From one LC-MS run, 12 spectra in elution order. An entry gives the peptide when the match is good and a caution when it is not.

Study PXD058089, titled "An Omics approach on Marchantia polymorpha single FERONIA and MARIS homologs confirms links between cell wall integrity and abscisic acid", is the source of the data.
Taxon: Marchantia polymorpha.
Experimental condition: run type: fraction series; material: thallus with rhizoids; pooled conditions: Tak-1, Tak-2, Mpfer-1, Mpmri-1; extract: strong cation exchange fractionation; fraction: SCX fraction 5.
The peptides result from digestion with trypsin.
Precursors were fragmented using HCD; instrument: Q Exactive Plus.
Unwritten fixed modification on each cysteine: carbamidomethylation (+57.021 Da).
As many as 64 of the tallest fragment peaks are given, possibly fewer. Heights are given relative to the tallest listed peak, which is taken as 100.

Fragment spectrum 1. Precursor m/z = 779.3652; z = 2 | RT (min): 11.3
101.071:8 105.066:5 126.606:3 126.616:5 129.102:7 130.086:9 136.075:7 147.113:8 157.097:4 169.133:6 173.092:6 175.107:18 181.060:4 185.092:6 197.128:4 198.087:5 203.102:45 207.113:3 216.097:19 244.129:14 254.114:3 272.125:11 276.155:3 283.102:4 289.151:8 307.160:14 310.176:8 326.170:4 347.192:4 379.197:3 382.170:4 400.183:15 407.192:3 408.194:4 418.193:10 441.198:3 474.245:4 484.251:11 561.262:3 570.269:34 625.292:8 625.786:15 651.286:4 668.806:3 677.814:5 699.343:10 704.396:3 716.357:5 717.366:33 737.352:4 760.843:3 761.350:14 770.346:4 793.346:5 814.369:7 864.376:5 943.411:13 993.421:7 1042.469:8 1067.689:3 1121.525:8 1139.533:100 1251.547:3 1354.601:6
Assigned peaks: 147.113 (y(1) +K); 276.155 (y(2) +E); 347.192 (y(3) +A); 484.251 (y(4) +H); 699.343 (y(6) +SQ); 814.369 (y(7) +D); 943.411 (y(8) +E); 1139.533 (y(10) +PV); 570.269 (y(10) 2+); 677.814 (y(12) 2+ +SQ); 203.102 (b(2) +TT); 418.193 (b(4) +SQ); 129.102 (y(1)-H2O); 130.086 (y(1)-NH3); 1121.525 (y(10)-H2O); 561.262 (y(10)-H2O 2+); 625.292 (y(11)-H2O 2+); 625.786 (y(11)-NH3 2+); 668.806 (y(12)-H2O 2+); 185.092 (b(2)-H2O); 272.125 (b(3)-H2O); 400.183 (b(4)-H2O); 175.107 (a(2)); 770.346 (parent-NH3 2+); 169.133 (internal PV-CO); 197.128 (internal PV); 198.087 (internal SQ-H2O); 216.097 (internal SQ); 326.170 (internal PVE); 441.198 (internal PVED); 101.071 (Imm-Q)
Possible peptides:
  TTSQPVEDSQHAEK picked at isotope +1 99%
Chemical formula: C63H101N19O27
Bond coverage: 9 of 13
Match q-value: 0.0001
Neutral mass: 1556.716 Da (M+1 peak)

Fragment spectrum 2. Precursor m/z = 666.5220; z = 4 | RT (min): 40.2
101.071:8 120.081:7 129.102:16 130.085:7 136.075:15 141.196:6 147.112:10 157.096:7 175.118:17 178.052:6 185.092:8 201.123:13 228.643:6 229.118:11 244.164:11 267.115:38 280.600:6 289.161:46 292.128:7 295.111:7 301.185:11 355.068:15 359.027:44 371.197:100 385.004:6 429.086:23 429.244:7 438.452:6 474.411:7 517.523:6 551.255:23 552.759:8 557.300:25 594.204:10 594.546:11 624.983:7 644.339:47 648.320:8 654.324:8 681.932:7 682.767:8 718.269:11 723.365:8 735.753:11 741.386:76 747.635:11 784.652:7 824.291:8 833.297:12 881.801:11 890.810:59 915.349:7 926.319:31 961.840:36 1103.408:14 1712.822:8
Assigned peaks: 147.112 (y(1) +K); 244.164 (y(2) +P); 301.185 (y(3) +G); 429.244 (y(5) +GA); 557.300 (y(7) +GA); 644.339 (y(8) +S); 741.386 (y(9) +P); 371.197 (y(9) 2+); 747.635 (y(26) 3+); 295.111 (b(2) +MY); 718.269 (b(15) 2+); 833.297 (b(17) 2+ +DD); 890.810 (b(18) 2+ +D); 926.319 (b(19) 2+ +A); 961.840 (b(20) 2+ +A); 129.102 (y(1)-H2O); 130.085 (y(1)-NH3); 723.365 (y(9)-H2O); 824.291 (b(17)-H2O 2+); 881.801 (b(18)-H2O 2+); 267.115 (a(2)); 157.096 (internal PS-CO); 185.092 (internal PS); 292.128 (internal YQ); 101.071 (Imm-Q); 136.075 (Imm-Y)
Possible peptides:
  MYQGGAGGPPTGHADDDDAAPSGAGAGPK + a calcium ion in place of two protons (+37.947 Da) (site open) 40%
  something else 60%
Neutral mass: 2662.059 Da

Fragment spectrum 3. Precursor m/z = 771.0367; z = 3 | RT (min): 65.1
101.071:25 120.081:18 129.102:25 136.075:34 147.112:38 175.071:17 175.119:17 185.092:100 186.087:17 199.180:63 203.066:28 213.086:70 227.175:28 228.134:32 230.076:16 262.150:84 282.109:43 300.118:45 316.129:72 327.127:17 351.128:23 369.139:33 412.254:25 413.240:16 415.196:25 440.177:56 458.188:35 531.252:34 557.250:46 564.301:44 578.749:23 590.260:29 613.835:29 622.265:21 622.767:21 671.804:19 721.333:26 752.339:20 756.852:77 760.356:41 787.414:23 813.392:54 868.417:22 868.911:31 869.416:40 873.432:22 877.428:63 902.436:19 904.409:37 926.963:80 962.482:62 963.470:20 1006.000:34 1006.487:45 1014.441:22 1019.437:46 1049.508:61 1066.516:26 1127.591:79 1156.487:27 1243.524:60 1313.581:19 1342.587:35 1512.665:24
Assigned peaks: 175.119 (y(1) +R); 262.150 (y(2) +S); 531.252 (y(5) +GPD); 760.356 (y(8) +SAA); 904.409 (y(10) +GS); 1019.437 (y(11) +D); 1156.487 (y(12) +H); 578.749 (y(12) 2+); 1243.524 (y(13) +S); 622.265 (y(13) 2+); 1342.587 (y(14) +V); 671.804 (y(14) 2+); 721.333 (y(15) 2+ +V); 756.852 (y(16) 2+ +A); 813.392 (y(17) 2+ +I); 877.428 (y(18) 2+ +Q); 926.963 (y(19) 2+ +V); 962.482 (y(20) 2+ +A); 1006.000 (y(21) 2+ +S); 1049.508 (y(22) 2+ +S); 213.086 (b(2) +DP); 300.118 (b(3) +S); 458.188 (b(5) +SA); 557.250 (b(6) +V); 415.196 (y(9)-H2O 2+); 868.417 (y(18)-H2O 2+); 868.911 (y(18)-NH3 2+); 282.109 (b(3)-H2O); 369.139 (b(4)-H2O); 440.177 (b(5)-H2O); 185.092 (a(2)); 175.071 (internal SS); 203.066 (internal DS); 228.134 (internal VQ); 412.254 (internal AVQI); 101.071 (Imm-Q); 622.767 (y(13) 2+ 13C); 869.416 (y(18)-NH3 2+ 13C)
Possible peptides:
  DPSSAVQIAVVSHDGSSAAGPDSR picked at isotope +1 99%
Chemical formula: C94H152N30O38
Bond coverage: 17 of 23
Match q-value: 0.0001
Neutral mass: 2310.088 Da (M+1 peak)

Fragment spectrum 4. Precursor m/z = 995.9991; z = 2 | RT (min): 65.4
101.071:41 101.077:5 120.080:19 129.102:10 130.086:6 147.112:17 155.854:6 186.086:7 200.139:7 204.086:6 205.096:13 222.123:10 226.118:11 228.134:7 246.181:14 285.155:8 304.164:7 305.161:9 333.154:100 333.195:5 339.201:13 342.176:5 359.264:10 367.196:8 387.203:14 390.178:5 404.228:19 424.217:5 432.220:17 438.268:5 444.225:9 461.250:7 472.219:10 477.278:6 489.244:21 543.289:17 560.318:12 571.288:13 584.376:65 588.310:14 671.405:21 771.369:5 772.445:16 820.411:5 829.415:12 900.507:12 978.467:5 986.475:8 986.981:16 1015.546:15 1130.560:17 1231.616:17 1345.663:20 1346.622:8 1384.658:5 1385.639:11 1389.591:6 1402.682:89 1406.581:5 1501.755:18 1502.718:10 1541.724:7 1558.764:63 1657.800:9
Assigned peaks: 147.112 (y(1) +K); 246.181 (y(2) +V); 359.264 (y(3) +L); 584.376 (y(5) +PQ); 671.405 (y(6) +S); 772.445 (y(7) +T); 900.507 (y(8) +Q); 1015.546 (y(9) +D); 1130.560 (y(10) +D); 1231.616 (y(11) +T); 1345.663 (y(12) +N); 1402.682 (y(13) +G); 1501.755 (y(14) +V); 1558.764 (y(15) +G); 829.415 (y(16) 2+ +V); 205.096 (b(2) +FG); 333.154 (b(3) +Q); 432.220 (b(4) +V); 489.244 (b(5) +G); 588.310 (b(6) +V); 129.102 (y(1)-H2O); 130.086 (y(1)-NH3); 1384.658 (y(13)-H2O); 1385.639 (y(13)-NH3); 1541.724 (y(15)-NH3); 771.369 (y(15)-NH3 2+); 820.411 (y(16)-H2O 2+); 472.219 (b(5)-NH3); 571.288 (b(6)-NH3); 1389.591 (b(14)-NH3); 305.161 (a(3)); 404.228 (a(4)); 461.250 (a(5)); 560.318 (a(6)); 986.475 (parent-H2O 2+); 986.981 (parent-NH3 2+); 186.086 (internal GQ); 200.139 (internal QV-CO); 226.118 (internal PQ); 228.134 (internal QV); 285.155 (internal GQV); 339.201 (internal PQL); 342.176 (internal GQVG); 438.268 (internal PQLV); 101.071 (Imm-Q); 120.080 (Imm-F)
Possible peptides:
  FGQVGVGNTDDQTSPQLVK picked at isotope +1 99%
Chemical formula: C85H136N24O31
Bond coverage: 16 of 18
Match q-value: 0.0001
Neutral mass: 1989.984 Da (M+1 peak)

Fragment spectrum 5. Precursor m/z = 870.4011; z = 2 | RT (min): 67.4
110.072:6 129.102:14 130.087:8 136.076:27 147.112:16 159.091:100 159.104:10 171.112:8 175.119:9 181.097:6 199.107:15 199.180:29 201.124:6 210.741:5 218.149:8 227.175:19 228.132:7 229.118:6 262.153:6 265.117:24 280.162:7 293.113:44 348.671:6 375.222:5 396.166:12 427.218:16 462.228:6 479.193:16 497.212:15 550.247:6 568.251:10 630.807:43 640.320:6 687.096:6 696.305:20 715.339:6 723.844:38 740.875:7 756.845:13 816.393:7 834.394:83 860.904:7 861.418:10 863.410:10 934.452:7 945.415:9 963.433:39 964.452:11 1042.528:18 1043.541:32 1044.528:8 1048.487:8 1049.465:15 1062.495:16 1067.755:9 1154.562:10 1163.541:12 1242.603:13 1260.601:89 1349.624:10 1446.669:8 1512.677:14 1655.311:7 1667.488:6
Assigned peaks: 147.112 (y(1) +K); 462.228 (y(6)); 834.394 (y(10)); 963.433 (y(11) +E); 1062.495 (y(12) +V); 1163.541 (y(13) +T); 1260.601 (y(14) +P); 630.807 (y(14) 2+); 1446.669 (y(15) +W); 723.844 (y(15) 2+); 293.113 (b(2) +YE); 479.193 (b(3) +W); 129.102 (y(1)-H2O); 130.087 (y(1)-NH3); 816.393 (y(10)-H2O); 945.415 (y(11)-H2O); 1242.603 (y(14)-H2O); 715.339 (y(15)-NH3 2+); 265.117 (a(2)); 860.904 (parent-H2O 2+); 171.112 (internal PT-CO); 181.097 (internal PT-H2O); 199.107 (internal PT); 201.124 (internal TV); 229.118 (internal VE); 427.218 (internal PTVE); 136.076 (Imm-Y); 159.091 (Imm-W)
Possible peptides:
  YEWPTVEPSTSGSGGGK picked at isotope +1 99%
Chemical formula: C76H111N19O28
Bond coverage: 8 of 16
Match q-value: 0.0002
Neutral mass: 1738.788 Da (M+1 peak)

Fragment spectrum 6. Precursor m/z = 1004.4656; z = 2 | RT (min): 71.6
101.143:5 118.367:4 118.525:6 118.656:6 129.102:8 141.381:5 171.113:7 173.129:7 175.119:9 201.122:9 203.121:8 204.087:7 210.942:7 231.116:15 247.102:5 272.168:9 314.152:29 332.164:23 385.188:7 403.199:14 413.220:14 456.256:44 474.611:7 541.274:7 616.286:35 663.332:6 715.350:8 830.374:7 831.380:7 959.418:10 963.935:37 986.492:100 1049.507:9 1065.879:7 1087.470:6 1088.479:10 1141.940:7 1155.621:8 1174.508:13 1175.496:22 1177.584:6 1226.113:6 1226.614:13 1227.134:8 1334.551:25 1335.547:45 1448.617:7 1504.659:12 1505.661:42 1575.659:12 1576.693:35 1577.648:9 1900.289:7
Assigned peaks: 175.119 (y(1) +R); 272.168 (y(2) +P); 456.256 (y(4) +PS); 616.286 (y(5) +C); 715.350 (y(6) +V); 830.374 (y(7) +D); 1087.470 (y(9) +EQ); 1174.508 (y(10) +S); 1334.551 (y(11) +C); 1504.659 (y(13) +GL); 1575.659 (y(14) +A); 231.116 (b(2) +VM); 332.164 (b(3) +T); 314.152 (b(3)-H2O); 413.220 (b(4)-H2O); 541.274 (b(6)-H2O); 203.121 (a(2)); 403.199 (internal MTVA); 831.380 (y(7) 13C); 1088.479 (y(9) 13C); 1335.547 (y(11) 13C); 1505.661 (y(13) 13C)
Possible peptides:
  VMTVAGLCSEQDVCPSPR picked at isotope +2 80%
  VMTVAGLCSEQ[+0.9840]DVCPSPR picked at isotope +1 20%
A deamidated peptide is hard to tell from a heavier isotope of the unmodified one.
Neutral mass: 2006.917 Da (M+2 peak)

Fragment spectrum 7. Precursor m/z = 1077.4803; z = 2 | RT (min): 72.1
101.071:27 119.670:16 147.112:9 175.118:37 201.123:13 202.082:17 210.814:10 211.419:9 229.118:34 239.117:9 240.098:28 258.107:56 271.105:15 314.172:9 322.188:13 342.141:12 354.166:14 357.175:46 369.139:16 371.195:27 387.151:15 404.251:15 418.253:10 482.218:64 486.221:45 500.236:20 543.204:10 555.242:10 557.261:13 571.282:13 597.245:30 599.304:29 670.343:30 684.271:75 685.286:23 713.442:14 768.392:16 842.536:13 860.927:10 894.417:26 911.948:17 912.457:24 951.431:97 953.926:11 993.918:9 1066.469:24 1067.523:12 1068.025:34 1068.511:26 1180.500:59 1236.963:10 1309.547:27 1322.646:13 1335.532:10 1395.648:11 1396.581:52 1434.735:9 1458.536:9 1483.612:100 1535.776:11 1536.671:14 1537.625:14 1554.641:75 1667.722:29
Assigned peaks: 175.118 (y(1) +R); 322.188 (y(2) +F); 482.218 (y(3) +C); 597.245 (y(4) +D); 684.271 (y(5) +S); 894.417 (y(7) +PI); 951.431 (y(8) +G); 1066.469 (y(9) +D); 1180.500 (y(10) +N); 1309.547 (y(11) +E); 1396.581 (y(12) +S); 1483.612 (y(13) +S); 1554.641 (y(14) +A); 1667.722 (y(15) +L); 229.118 (b(2) +VE); 357.175 (b(3) +Q); 486.221 (b(4) +E); 599.304 (b(5) +L); 670.343 (b(6) +A); 1537.625 (y(14)-NH3); 953.926 (y(17)-H2O 2+); 201.123 (a(2)); 240.098 (internal EQ-H2O); 258.107 (internal EQ); 314.172 (internal ELA); 369.139 (internal EQE-H2O); 371.195 (internal QEL); 387.151 (internal EQE); 500.236 (internal EQEL); 101.071 (Imm-Q)
Possible peptides:
  VEQELASSENDGPISDCFR picked at isotope +1 99%
Chemical formula: C88H137N25O36S
Bond coverage: 16 of 18
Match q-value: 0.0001
Neutral mass: 2152.946 Da (M+1 peak)

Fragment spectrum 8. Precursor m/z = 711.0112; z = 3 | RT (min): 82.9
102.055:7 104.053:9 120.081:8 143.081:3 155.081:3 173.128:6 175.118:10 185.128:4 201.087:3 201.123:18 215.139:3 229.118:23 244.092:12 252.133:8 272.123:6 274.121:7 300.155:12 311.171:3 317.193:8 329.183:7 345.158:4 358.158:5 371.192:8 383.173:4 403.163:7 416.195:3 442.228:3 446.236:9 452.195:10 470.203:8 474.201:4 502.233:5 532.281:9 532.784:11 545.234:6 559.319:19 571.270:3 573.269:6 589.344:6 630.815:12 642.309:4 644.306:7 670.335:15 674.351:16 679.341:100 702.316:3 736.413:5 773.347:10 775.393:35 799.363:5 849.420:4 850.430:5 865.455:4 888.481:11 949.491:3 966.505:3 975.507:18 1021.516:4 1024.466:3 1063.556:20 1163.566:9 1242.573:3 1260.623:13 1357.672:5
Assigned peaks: 175.118 (y(1) +R); 317.193 (y(3) +AA); 446.236 (y(4) +E); 559.319 (y(5) +I); 674.351 (y(6) +D); 775.393 (y(7) +T); 888.481 (y(8) +L); 975.507 (y(9) +S); 1163.566 (y(11) +GM); 1260.623 (y(12) +P); 630.815 (y(12) 2+); 1357.672 (y(13) +P); 679.341 (y(13) 2+); 229.118 (b(2) +VE); 300.155 (b(3) +A); 371.192 (b(4) +A); 502.233 (b(5) +M); 573.269 (b(6) +A); 644.306 (b(7) +A); 773.347 (b(8) +E); 1024.466 (b(11) +PPG); 670.335 (y(13)-H2O 2+); 201.123 (a(2)); 143.081 (internal AA); 155.081 (internal PG); 201.087 (internal EA); 215.139 (internal LT); 252.133 (internal PPG); 272.123 (internal EAA); 274.121 (internal AAM); 345.158 (internal AAMA); 358.158 (internal DIE); 383.173 (internal PPGM); 403.163 (internal EAAM); 470.203 (internal PPGMS); 102.055 (Imm-E); 104.053 (Imm-M)
Possible peptides:
  VEAAMAAEPPGMSLTDIEAAR picked at isotope +1 99%
Chemical formula: C89H148N24O32S2
Bond coverage: 18 of 20
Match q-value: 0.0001
Neutral mass: 2130.012 Da (M+1 peak)

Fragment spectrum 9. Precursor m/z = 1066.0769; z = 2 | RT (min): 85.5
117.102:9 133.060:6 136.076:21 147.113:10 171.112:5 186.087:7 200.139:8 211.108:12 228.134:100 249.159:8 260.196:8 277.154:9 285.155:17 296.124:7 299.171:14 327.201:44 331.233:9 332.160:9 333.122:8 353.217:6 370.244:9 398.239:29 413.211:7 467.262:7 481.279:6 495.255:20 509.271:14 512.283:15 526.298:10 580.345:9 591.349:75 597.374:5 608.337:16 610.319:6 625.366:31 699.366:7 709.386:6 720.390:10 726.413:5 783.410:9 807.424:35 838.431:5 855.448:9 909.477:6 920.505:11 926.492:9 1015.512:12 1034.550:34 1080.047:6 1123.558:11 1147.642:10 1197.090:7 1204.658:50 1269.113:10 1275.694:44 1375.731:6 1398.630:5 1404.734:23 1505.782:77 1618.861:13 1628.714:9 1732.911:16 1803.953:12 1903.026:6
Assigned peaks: 147.113 (y(1) +K); 260.196 (y(2) +L); 331.233 (y(3) +A); 591.349 (y(5) +PY); 720.390 (y(6) +E); 807.424 (y(7) +S); 920.505 (y(8) +I); 1034.550 (y(9) +N); 1147.642 (y(10) +I); 1204.658 (y(11) +G); 1275.694 (y(12) +A); 1404.734 (y(13) +E); 1505.782 (y(14) +T); 1618.861 (y(15) +I); 1732.911 (y(16) +N); 1803.953 (y(17) +A); 1903.026 (y(18) +V); 228.134 (b(2) +VQ); 327.201 (b(3) +V); 398.239 (b(4) +A); 512.283 (b(5) +N); 625.366 (b(6) +I); 726.413 (b(7) +T); 855.448 (b(8) +E); 926.492 (b(9) +A); 211.108 (b(2)-NH3); 495.255 (b(5)-NH3); 608.337 (b(6)-NH3); 709.386 (b(7)-NH3); 838.431 (b(8)-NH3); 200.139 (a(2)); 370.244 (a(4)); 597.374 (a(6)); 171.112 (internal VA); 186.087 (internal AN); 285.155 (internal VAN); 299.171 (internal QVA); 332.160 (internal PYA); 413.211 (internal QVAN); 136.076 (Imm-Y)
Possible peptides:
  VQVANITEAGINISEPYALK picked at isotope +1 99%
Chemical formula: C95H156N24O31
Bond coverage: 17 of 19
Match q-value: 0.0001
Neutral mass: 2130.139 Da (M+1 peak)

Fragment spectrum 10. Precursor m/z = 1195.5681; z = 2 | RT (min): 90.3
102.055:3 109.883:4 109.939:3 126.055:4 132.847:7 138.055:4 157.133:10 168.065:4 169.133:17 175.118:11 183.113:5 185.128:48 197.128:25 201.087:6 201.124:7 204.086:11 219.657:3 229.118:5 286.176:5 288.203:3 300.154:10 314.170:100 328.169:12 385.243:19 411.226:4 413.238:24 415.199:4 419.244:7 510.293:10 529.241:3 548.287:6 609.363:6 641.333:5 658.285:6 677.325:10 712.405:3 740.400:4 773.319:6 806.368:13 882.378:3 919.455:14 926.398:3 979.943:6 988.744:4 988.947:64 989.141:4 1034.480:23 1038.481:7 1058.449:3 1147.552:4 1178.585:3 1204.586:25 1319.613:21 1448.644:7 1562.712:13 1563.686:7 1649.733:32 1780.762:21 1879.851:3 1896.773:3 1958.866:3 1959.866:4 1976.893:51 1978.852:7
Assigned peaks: 175.118 (y(1) +R); 288.203 (y(2) +L); 419.244 (y(3) +M); 548.287 (y(4) +E); 677.325 (y(5) +E); 806.368 (y(6) +E); 919.455 (y(7) +I); 1034.480 (y(8) +D); 1147.552 (y(9) +I); 1204.586 (y(10) +G); 1319.613 (y(11) +D); 1448.644 (y(12) +E); 1562.712 (y(13) +N); 1649.733 (y(14) +S); 1780.762 (y(15) +M); 1879.851 (y(16) +V); 1976.893 (y(17) +P); 988.947 (y(17) 2+); 1038.481 (y(18) 2+ +V); 185.128 (b(2) +IA); 314.170 (b(3) +E); 413.238 (b(4) +V); 510.293 (b(5) +P); 609.363 (b(6) +V); 740.400 (b(7) +M); 882.378 (y(15)-NH3 2+); 1958.866 (y(17)-H2O); 1959.866 (y(17)-NH3); 979.943 (y(17)-H2O 2+); 157.133 (a(2)); 286.176 (a(3)); 385.243 (a(4)); 712.405 (a(7)); 169.133 (internal VP-CO); 197.128 (internal VP); 201.087 (internal AE); 201.124 (internal EV-CO); 229.118 (internal EV); 300.154 (internal AEV); 328.169 (internal PVM); 415.199 (internal PVMS); 529.241 (internal PVMSN); 658.285 (internal PVMSNE); 102.055 (Imm-E)
Possible peptides:
  IAEVPVMSNEDGIDIEEEMLR picked at isotope +1 99%
Chemical formula: C100H165N25O38S2
Bond coverage: 19 of 20
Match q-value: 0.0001
Neutral mass: 2389.122 Da (M+1 peak)

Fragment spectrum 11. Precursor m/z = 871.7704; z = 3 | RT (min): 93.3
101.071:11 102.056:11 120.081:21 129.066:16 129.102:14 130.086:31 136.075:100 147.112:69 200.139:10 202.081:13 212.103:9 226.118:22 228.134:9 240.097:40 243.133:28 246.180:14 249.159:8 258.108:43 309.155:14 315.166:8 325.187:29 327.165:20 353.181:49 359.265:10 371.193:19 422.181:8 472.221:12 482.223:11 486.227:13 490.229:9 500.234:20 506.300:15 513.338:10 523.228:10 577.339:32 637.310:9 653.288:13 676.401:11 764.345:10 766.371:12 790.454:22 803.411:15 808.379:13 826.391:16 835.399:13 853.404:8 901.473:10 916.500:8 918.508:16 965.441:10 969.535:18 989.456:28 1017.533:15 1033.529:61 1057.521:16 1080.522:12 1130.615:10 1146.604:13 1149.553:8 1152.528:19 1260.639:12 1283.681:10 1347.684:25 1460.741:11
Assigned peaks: 147.112 (y(1) +K); 246.180 (y(2) +V); 359.265 (y(3) +L); 506.300 (y(4) +M[+15.9949]); 577.339 (y(5) +A); 676.401 (y(6) +V); 790.454 (y(7) +N); 918.508 (y(8) +Q); 1033.529 (y(9) +D); 1146.604 (y(10) +L); 1260.639 (y(11) +N); 1347.684 (y(12) +S); 258.108 (b(2) +EQ); 371.193 (b(3) +I); 500.234 (b(4) +E); 826.391 (b(7) +PQT); 989.456 (b(8) +Y); 1152.528 (b(9) +Y); 129.102 (y(1)-H2O); 130.086 (y(1)-NH3); 513.338 (y(5)-CH4SO); 901.473 (y(8)-NH3); 969.535 (y(9)-CH4SO); 803.411 (y(14)-H2O 2+); 240.097 (b(2)-H2O); 353.181 (b(3)-H2O); 482.223 (b(4)-H2O); 808.379 (b(7)-H2O); 102.056 (a(1)); 200.139 (internal NL-CO); 202.081 (internal SN); 226.118 (internal PQ); 228.134 (internal NL); 243.133 (internal IE); 309.155 (internal PQT-H2O); 315.166 (internal LSN); 327.165 (internal PQT); 490.229 (internal PQTY); 653.288 (internal PQTYY); 766.371 (internal PQTYYL); 101.071 (Imm-Q); 136.075 (Imm-Y)
Possible peptides:
  EQIEPQTYYLSNLDQNVAM[+15.9949]LVK picked at isotope +1 99%
Chemical formula: C115H182N28O39S
Bond coverage: 18 of 21
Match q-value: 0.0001
Neutral mass: 2612.289 Da (M+1 peak)

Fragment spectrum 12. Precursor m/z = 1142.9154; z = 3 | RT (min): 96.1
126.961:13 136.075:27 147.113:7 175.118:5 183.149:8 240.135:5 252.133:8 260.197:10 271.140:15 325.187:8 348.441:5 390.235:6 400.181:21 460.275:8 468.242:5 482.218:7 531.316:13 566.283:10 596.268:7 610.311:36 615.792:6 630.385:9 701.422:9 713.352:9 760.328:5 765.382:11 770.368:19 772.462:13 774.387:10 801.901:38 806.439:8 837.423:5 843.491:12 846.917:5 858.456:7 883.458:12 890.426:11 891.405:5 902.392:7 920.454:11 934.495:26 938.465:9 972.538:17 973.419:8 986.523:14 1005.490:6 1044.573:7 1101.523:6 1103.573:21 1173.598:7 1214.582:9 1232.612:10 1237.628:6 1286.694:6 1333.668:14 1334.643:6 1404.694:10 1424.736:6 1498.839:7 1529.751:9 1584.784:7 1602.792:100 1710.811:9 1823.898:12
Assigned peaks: 147.113 (y(1) +K); 260.197 (y(2) +I); 460.275 (y(4) +AE); 531.316 (y(5) +A); 630.385 (y(6) +V); 701.422 (y(7) +A); 772.462 (y(8) +A); 843.491 (y(9) +A); 972.538 (y(10) +E); 1103.573 (y(11) +M); 1232.612 (y(12) +E); 1333.668 (y(13) +T); 1404.694 (y(14) +A); 1602.792 (y(16) +PT); 801.901 (y(16) 2+); 858.456 (y(17) 2+ +I); 271.140 (b(3) +NGV); 400.181 (b(4) +E); 610.311 (b(6) +PI); 806.439 (b(8) +PV); 934.495 (b(9) +Q); 1710.811 (b(16)); 1823.898 (b(17) +I); 1584.784 (y(16)-H2O); 1237.628 (y(24)-H2O 2+); 1529.751 (b(15)-H2O); 325.187 (internal PVQ); 136.075 (Imm-Y)
Possible peptides:
  NGVEPIPVQPADTQTYIPTATEMEAAAVAAEIK picked at isotope +1 99%
Chemical formula: C150H241N37O52S
Bond coverage: 20 of 32
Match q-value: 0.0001
Neutral mass: 3425.724 Da (M+1 peak)